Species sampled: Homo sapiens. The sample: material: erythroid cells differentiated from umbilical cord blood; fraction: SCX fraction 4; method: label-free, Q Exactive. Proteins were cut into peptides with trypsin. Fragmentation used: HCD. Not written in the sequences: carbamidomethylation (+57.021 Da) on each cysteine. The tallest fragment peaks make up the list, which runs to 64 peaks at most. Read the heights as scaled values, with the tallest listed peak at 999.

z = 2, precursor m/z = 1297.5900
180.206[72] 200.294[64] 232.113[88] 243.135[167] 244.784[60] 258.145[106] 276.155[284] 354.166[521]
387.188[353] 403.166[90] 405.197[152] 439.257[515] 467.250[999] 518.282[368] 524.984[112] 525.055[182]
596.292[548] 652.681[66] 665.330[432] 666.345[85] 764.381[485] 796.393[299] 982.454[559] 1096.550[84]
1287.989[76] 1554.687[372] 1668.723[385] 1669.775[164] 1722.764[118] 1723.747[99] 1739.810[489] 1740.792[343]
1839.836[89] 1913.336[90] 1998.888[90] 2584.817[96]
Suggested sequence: [Gln->pyro-Glu]-QELIECVANSDEQLGEMFLEEK
Est. probability: 0.99
Alternative assignments: none in contention
Elemental formula: C110H172N26O42S2; Calculated monoisotopic mass: 2593.1564 Da; Mass error: +3.5 ppm; Intensity explained: 61%; Protein's organism: Homo sapiens; Observed mass: 2593.165 Da; Order not shown by the fragments: Q1-L3, C6-N9, S10-L14, G15-E16, M17-F18, E21-K22
Assigned peaks:
  276.155 y2
  405.197 y3
  518.282 y4
  796.393 y6
  982.454 y8
  1554.687 y13
  1998.888 y17
  354.166 b3
  467.250 b4
  596.292 b5
  258.145 y2-H2O
  387.188 y3-H2O
  1722.764 y15-NH3
  439.257 a4
  243.135 int EL
  403.166 int IEC